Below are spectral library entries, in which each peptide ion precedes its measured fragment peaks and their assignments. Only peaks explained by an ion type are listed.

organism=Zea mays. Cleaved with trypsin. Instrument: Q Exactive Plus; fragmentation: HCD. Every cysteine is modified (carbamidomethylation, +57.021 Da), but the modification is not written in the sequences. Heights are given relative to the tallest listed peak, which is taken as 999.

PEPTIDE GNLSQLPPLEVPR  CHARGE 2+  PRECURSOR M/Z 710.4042
101.072|61 = immonium Q
102.056|41 = immonium E
172.073|154 = b2
173.129|23 = int(LS-CO)
175.120|114 = y1
201.124|36 = int(LS)
216.098|45 = int(SQ)
272.173|74 = y2
285.157|85 = b3
311.174|31 = int(LSQ-H2O)
329.184|39 = int(LSQ)
354.182|33 = b4-H2O
371.241|55 = y3
372.190|37 = b4
404.240|116 = y7++
437.238|35 = int(PPLE)
482.237|45 = b5-H2O
483.225|41 = b5-NH3
536.307|34 = int(PPLEV)
595.319|40 = b6-H2O
596.308|42 = b6-NH3
613.333|59 = b6
790.450|29 = y7-NH3
807.476|999 = y7
920.563|172 = y8
1048.624|57 = y9
1135.651|107 = y10
Estimated probability: 99%

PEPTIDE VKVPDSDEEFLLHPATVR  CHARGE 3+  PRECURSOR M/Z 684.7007
102.056|116 = immonium E
110.072|458 = immonium H
120.081|450 = immonium F
175.120|343 = y1
228.171|595 = b2
261.157|160 = b5-H2O++
309.230|155 = b3-H2O
327.241|503 = b3
415.144|143 = int(PDSD)
543.327|999 = y5
575.956|149 = y15+++
673.236|96 = int(PDSDEE)
680.389|514 = y6
757.386|135 = y13++
793.472|341 = y7
854.915|92 = y15-NH3++
863.428|670 = y15++
906.564|201 = y8
907.555|109 = y8 isotope
912.965|135 = y16++
1053.634|172 = y9
1182.657|88 = y10
Estimated probability: 99%

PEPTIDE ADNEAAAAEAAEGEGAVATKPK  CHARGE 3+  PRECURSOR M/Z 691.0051
102.056|361 = immonium E
115.087|250 = int(AA-CO)
129.103|834 = y1-H2O
143.082|449 = int(AA)
147.113|257 = y1
159.077|316 = a2
173.092|179 = int(AT)
187.072|618 = b2
201.087|400 = int(EA)
214.119|386 = int(AAA)
216.098|250 = int(NE-CO)
226.084|215 = int(NE-H2O)
230.078|199 = int(DN)
230.152|167 = int(TK)
244.094|583 = int(NE)
244.166|818 = y2
272.125|561 = int(EAA)
285.157|149 = int(AAAA)
301.115|382 = b3
315.132|284 = int(NEA)
343.163|421 = int(EAAA)
359.120|246 = int(DNE)
372.260|263 = y3
402.162|171 = a4
412.148|169 = b4-H2O
413.133|305 = b4-NH3
430.157|304 = b4
473.310|182 = y4
484.168|161 = b5-NH3
501.197|184 = b5
544.346|473 = y5
545.358|165 = y5 isotope
614.833|310 = y13++
626.242|155 = b7-NH3
643.407|174 = y6
714.867|413 = y15++
750.385|417 = y16++
771.478|613 = y8
785.910|416 = y17++
821.432|274 = y18++
900.520|186 = y9
957.545|999 = y10
1086.586|769 = y11
1157.616|715 = y12
1228.656|455 = y13
1357.707|207 = y14
1358.688|153 = y14 isotope
Estimated probability: 99%